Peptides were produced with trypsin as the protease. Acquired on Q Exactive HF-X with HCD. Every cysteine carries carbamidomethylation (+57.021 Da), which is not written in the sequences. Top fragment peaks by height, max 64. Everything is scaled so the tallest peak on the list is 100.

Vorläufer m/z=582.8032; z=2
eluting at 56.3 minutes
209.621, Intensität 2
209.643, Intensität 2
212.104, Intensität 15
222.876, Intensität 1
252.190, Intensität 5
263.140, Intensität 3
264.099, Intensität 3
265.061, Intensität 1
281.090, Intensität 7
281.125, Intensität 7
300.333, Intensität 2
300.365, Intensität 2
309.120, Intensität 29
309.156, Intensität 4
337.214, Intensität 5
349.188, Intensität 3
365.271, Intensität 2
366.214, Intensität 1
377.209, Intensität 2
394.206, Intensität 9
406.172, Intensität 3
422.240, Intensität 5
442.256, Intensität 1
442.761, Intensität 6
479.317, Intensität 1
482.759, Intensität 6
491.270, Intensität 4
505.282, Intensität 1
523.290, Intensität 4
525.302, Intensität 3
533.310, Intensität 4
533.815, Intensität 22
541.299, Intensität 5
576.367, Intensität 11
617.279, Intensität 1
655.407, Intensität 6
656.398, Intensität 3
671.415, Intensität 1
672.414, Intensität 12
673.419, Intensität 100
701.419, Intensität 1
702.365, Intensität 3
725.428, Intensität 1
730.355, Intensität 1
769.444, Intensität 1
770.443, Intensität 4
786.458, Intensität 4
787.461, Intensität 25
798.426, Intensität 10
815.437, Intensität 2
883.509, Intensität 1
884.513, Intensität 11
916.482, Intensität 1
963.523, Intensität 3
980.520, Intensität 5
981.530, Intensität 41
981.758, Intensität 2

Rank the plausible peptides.
LS[Phospho]PNPPNLTK[Label:2H(4)] (prob. 99%)

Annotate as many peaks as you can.
y6	673.419
y7	787.461
prec-H3PO4++	533.815
int. PN	212.104
y5	576.367
y8	884.513
b4-H3PO4	394.206
b2	281.090
y6-H2O	655.407
y8++	442.761
y6++	337.214
int. PPNL	422.240
y2	252.190
int. PPNLT	523.290
y7-NH3	770.443
int. PNP	309.156
y6-NH3	656.398
b7-H3PO4	702.365
b8-H3PO4	815.437
y3	365.271
y4	479.317
int. S[Phospho]P	265.061
b9-H3PO4	916.482

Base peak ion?
m/z 673.419 is identified as y6, representing the last 6 residues (PPNLTK), charge 1+.

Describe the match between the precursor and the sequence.
Error +2.5 ppm vs. calculated m/z 582.8017.